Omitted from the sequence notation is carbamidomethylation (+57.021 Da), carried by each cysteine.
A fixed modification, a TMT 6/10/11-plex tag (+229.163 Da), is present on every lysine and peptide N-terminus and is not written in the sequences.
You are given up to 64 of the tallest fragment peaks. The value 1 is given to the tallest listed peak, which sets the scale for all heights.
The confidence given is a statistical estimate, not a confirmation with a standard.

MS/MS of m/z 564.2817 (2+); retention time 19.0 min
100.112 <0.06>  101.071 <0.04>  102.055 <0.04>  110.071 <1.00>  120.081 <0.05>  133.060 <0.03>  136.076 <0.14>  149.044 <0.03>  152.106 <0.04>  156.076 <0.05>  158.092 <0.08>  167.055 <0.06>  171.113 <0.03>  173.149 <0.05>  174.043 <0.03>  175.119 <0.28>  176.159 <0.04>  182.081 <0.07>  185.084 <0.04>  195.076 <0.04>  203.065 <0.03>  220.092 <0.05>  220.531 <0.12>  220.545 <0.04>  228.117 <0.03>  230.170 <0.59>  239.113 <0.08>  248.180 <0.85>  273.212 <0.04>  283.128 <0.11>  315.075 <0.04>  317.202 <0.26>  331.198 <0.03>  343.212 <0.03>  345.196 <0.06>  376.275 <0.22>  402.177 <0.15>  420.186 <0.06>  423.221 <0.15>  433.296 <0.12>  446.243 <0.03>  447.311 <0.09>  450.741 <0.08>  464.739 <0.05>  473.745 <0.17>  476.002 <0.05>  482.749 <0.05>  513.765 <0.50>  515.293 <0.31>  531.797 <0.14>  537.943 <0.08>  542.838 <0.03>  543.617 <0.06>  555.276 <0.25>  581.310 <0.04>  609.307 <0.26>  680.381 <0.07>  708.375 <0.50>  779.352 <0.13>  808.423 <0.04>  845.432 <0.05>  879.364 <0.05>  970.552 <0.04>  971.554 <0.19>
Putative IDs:
1. DTYVHTY	98%
Mods: only the fixed ones
Formula: C49[13C]4H75N10[15N]O16
Explained intensity: 47%
Cleavages seen: 6 of 6
Species: Oceanidesulfovibrio marinus
Cleavage: one end was not made by the enzyme
Order not fixed by the main ion series: none
Annotated peaks:
* 110.071 = immonium H
* 136.076 = immonium Y
* 182.081 = y(1)
* 230.170 = tag ion
* 283.128 = y(2)
* 317.202 = a(1)
* 345.196 = b(1)
* 402.177 = y(3)-H2O
* 420.186 = y(3)
* 423.221 = b(5)(2+)
* 446.243 = b(2)
* 464.739 = b(6)-H2O(2+)
* 473.745 = b(6)(2+)
* 555.276 = precursor-H2O(2+)
* 581.310 = a(3)
* 609.307 = b(3)
* 680.381 = a(4)
* 708.375 = b(4)
* 845.432 = b(5)

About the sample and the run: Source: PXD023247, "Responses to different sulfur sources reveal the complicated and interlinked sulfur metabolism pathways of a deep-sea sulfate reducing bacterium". Sample species: Oceanidesulfovibrio marinus. The digest was prepared with trypsin. Instrument and fragmentation method: Q Exactive Plus, HCD.